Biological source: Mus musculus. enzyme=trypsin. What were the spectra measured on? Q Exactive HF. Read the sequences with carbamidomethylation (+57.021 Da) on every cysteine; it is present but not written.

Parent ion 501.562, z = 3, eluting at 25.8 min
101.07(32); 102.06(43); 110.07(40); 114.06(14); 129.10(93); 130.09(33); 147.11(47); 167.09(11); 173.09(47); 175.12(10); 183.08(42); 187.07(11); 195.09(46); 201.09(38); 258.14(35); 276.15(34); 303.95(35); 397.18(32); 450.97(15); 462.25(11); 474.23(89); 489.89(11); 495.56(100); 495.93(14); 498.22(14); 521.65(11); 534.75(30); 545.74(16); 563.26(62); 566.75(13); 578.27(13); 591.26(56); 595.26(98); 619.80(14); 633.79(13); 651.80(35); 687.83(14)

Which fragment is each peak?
{"102.06": "a1", "110.07": "imm H", "129.10": "y1-18", "130.09": "y1-17", "147.11": "y1", "167.09": "int GH-28", "173.09": "a2", "183.08": "b2-18", "187.07": "int EG", "195.09": "int GH", "201.09": "b2", "258.14": "y2-18", "276.15": "y2", "397.18": "y10^3+", "495.56": "parent-18^3+", "498.22": "y8^2+", "534.75": "y9-64^2+", "563.26": "y10-64^2+", "566.75": "y9^2+", "591.26": "y5", "595.26": "y10^2+", "619.80": "y11-64^2+", "651.80": "y11^2+"}

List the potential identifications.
{"EAIGHM(ox)KEGEEEK": "secure, 99%"}